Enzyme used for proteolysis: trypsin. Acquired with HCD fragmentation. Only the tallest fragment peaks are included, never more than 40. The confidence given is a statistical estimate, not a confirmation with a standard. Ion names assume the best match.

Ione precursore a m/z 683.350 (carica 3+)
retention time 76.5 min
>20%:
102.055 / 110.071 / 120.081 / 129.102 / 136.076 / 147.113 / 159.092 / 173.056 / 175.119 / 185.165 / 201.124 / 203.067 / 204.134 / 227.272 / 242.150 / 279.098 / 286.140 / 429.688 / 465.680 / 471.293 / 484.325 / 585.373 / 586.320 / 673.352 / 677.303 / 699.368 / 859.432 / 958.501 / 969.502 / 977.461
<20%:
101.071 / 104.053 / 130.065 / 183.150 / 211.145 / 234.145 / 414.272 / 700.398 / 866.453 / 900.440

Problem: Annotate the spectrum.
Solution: y1 (147.113), y2 (204.134), y4 (414.272), y5 (471.293), y6 (586.320), y7 (673.352), y8 (859.432), y9 (958.501), b2 (242.150), b7 (699.368), b9 (977.461), y1-H2O (129.102), internal DG (173.056), internal PL-CO (183.150), internal DS (203.067), internal PL (211.145), internal YD (279.098), immonium Q (101.071), immonium Y (136.076), immonium W (159.092)

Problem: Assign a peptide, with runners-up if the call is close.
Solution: IQGVDSVYDLVWSDGPLGK [high]

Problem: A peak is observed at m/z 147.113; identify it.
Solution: The peak at m/z 147.113 is assigned to y1, which represents the last residue (K), charge 1+.

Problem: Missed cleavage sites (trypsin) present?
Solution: None present.